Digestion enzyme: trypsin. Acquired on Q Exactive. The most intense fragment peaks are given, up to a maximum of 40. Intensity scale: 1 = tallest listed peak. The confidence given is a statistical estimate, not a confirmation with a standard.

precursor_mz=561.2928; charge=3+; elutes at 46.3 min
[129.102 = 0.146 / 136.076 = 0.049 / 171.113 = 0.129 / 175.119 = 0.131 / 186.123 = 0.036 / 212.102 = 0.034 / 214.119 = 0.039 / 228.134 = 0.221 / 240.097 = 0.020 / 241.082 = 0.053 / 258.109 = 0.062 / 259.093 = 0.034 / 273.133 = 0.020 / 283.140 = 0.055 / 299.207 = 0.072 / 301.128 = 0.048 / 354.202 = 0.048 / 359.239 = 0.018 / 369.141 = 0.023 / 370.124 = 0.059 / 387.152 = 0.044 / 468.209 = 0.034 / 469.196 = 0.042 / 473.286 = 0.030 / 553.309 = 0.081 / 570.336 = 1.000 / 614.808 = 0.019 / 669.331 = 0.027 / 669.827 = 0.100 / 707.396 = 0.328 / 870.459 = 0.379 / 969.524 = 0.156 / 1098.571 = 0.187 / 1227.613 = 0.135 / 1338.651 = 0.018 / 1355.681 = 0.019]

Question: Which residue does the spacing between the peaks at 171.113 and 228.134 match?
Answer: Peak-to-peak difference 57.021; matches glycine (G), residue mass 57.021.

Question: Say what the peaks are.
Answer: y1 +R at 175.119, y3 +AL at 359.239, y4 +N at 473.286, y5 +P at 570.336, y6 +H at 707.396, y6(2+) at 354.202, y7 +Y at 870.459, y8 +V at 969.524, y9 +E at 1098.571, y10 +E at 1227.613, y11 +Q at 1355.681, b2 +IG at 171.113, b3 +G at 228.134, y5-17 at 553.309, y11-17 at 1338.651, y11-18(2+) at 669.331, y11-17(2+) at 669.827, PN internal at 212.102, GGV internal at 214.119, QE-18 internal at 240.097, EE-18 internal at 241.082, QE internal at 258.109, EE internal at 259.093, YH-28 internal at 273.133, PNA internal at 283.140, YH internal at 301.128, QEE-18 internal at 369.141, QEE internal at 387.152, Y immonium at 136.076

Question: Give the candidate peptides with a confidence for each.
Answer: IGGVQEEVYHPNALR
Conf.: confident
Other possibilities: nothing close

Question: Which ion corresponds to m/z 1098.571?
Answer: The identity of the m/z 1098.571 peak is y9: the last 9 residues (EVYHPNALR), charge 1+.

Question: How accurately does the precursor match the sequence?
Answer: The theoretical value, m/z 561.2934, yields a relative error of -1.1 ppm.

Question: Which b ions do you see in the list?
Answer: b2 and b3.

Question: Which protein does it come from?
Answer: Aquaporin TIP1-2 (TIP1-2, Q41963), residues 8 to 22.